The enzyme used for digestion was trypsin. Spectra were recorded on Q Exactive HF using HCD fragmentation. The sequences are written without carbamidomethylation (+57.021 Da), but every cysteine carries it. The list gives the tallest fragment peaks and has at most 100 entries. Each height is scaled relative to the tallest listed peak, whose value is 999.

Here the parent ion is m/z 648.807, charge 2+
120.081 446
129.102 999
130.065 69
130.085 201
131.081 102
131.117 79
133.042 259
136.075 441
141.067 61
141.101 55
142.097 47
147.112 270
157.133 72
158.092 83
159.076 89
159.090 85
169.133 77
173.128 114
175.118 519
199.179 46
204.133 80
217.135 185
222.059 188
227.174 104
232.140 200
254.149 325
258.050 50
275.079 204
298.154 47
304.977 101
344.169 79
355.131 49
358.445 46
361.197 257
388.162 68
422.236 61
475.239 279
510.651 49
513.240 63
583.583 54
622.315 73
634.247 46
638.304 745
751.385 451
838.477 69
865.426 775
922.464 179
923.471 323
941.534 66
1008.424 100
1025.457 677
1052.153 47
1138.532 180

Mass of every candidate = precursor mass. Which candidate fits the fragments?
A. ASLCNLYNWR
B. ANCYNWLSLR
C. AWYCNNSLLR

ASLCNLYNWR, listed as A.

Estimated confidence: 99%
Interpreted peaks: a2 131.08, immonium C(cam) 133.04, immonium Y 136.08, b2-H2O 141.07, y1-NH3 158.09, b2 159.08, immonium W 159.09, y1 175.12, b3-H2O 254.15, int. CN 275.08, y2-NH3 344.17, y2 361.20, int. LCN 388.16, y3 475.24, y4 638.30, y5 751.39, y6 865.43, y7-NH3 1008.42, y7 1025.46, y8 1138.53